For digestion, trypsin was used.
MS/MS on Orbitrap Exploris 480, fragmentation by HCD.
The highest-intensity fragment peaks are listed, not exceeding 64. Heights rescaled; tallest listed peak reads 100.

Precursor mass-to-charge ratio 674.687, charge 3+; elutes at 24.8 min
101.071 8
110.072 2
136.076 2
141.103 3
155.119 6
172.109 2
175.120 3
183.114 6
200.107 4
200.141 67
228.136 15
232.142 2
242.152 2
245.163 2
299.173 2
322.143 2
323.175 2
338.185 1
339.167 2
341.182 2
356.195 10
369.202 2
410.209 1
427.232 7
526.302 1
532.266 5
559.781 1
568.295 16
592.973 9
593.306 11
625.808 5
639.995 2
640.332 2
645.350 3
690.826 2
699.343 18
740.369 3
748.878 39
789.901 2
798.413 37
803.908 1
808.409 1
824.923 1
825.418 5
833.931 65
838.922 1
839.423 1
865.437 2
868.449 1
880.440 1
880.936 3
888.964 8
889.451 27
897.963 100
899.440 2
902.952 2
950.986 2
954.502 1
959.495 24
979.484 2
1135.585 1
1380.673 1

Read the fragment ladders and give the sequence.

The uncharged mass of the precursor at m/z 674.687 (3+) is 2021.039 Da.

Beginning at water plus a proton (19.018), read the y ions from the C-terminus:
y1 175.120: +156.102 = R
y2 232.142: +57.022 = G
y3 369.202: +137.060 = H
y4 532.266: +163.064 = Y
y5 645.350: +113.084 = L/I
y6 808.409: +163.059 = Y
y7 865.437: +57.028 = G
y8 979.484: +114.047 = N
y9 1135.585: +156.101 = R
From the final y ion to the full peptide (MH+): 886.46 = an open gap

b ladder, starting at 1.007 for a proton, read from the N-terminus:
b2 228.136: +227.129 = a gap that could be A + R, or L/I + N, or Q + V
b3 356.195: +128.059 = Q
b4 427.232: +71.037 = A
b5 526.302: +99.070 = V

Given the precursor mass, the b ion at 526.302 and the y ion at 1135.585 break bonds that are 361.17 apart: an open gap

Partial sequence: [227.129]QAV[361.17]RNGYLYHGR. Read L as L or I.

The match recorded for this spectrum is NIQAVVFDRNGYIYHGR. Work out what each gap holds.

NI weighs 227.127, for the gap of 227.129.
VFD weighs 361.164, for the gap of 361.17.
Whole peptide: calculated 2021.023 Da, measured 2021.039.

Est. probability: 0.99
Assignments: 175.120 y1 +R; 232.142 y2 +G; 369.202 y3 +H; 532.266 y4 +Y; 645.350 y5 +I; 808.409 y6 +Y; 865.437 y7 +G; 979.484 y8 +N; 1135.585 y9 +R; 568.295 y9++; 625.808 y10++ +D; 699.343 y11++ +F; 748.878 y12++ +V; 798.413 y13++ +V; 833.931 y14++ +A; 897.963 y15++ +Q; 954.502 y16++ +I; 228.136 b2 +NI; 356.195 b3 +Q; 427.232 b4 +A; 526.302 b5 +V; 559.781 y9-NH3++; 690.826 y11-NH3++; 740.369 y12-NH3++; 789.901 y13-NH3++; 824.923 y14-H2O++; 825.418 y14-NH3++; 889.451 y15-NH3++; 338.185 b3-H2O; 339.167 b3-NH3; 410.209 b4-NH3; 200.141 a2; 242.152 int IQ; 299.173 int QAV; 101.071 Q immonium; 110.072 H immonium; 136.076 Y immonium